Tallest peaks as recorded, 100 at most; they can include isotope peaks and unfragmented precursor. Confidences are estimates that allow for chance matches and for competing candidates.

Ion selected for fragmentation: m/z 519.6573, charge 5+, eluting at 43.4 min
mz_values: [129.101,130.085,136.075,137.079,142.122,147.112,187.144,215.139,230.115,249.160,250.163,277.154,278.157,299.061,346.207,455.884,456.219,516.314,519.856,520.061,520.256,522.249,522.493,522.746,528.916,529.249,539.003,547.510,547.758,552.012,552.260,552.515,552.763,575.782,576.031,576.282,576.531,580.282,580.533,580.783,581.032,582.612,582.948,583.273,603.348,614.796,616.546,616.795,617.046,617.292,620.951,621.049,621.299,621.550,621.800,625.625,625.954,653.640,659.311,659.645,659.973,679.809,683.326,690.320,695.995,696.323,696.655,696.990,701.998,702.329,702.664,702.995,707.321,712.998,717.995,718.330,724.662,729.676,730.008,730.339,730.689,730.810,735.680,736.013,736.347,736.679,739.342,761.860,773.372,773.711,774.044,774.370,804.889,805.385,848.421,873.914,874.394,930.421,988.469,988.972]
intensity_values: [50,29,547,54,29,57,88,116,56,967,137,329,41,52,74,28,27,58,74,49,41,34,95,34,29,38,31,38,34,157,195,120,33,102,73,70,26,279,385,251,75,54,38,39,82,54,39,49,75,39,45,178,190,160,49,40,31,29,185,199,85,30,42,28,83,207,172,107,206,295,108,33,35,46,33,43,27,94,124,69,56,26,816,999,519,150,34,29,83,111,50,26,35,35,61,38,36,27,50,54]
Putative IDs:
#1 LYITQTEHSGVHGWHGGMSGIAQK [confident, 99%]
Mods: none
Elemental formula: C114H172N34O34S
Error: +0.2 ppm
Intensity explained: 61%
Bonds covered: 15 of 23
Source protein: Peptidyl-prolyl cis-trans isomerase cyp8 (cyp8, Q09928)
Protein's organism: Schizosaccharomyces pombe
Order not fixed by the main ion series: L1-Y2, S9-V11, G13-H15, G20-I21, A22-Q23
Interpreted peaks: y1-H2O 129.101, y1-NH3 130.085, imm Y 136.075, imm Y 13C 137.079, y1 147.112, int IT-CO 187.144, int IT 215.139, int TQ 230.115, a2 249.160, a2 13C 250.163, b2 277.154, b2 13C 278.157, y3 346.207, y13+++ 455.884, y13+++ 13C 456.219, y5 516.314, y17+++ 582.612, y17+++ 13C 582.948, y6 603.348, y12++ 614.796, b17+++ 620.951, y18+++ 625.625, y18+++ 13C 625.954, y19+++ 659.311, y19+++ 13C 659.645, y19+++ 13C2 659.973, y13++ 683.326, y20+++ 701.998, y20+++ 13C 702.329, y20+++ 13C2 702.664, y20+++ 13C3 702.995, y21+++ 735.680, y21+++ 13C 736.013, y21+++ 13C2 736.347, y21+++ 13C3 736.679, y22+++ 773.372, y22+++ 13C 773.711, y22+++ 13C2 774.044, y16++ 804.889, y16++ 13C 805.385, y9 848.421, b15++ 873.914, y19++ 988.469, y19++ 13C 988.972

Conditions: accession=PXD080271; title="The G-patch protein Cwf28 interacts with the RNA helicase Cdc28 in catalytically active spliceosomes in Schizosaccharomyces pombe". Organism(s): Schizosaccharomyces pombe. The proteins were cleaved with trypsin. The instrument in this experiment was LTQ Orbitrap Elite; ions were fragmented by HCD.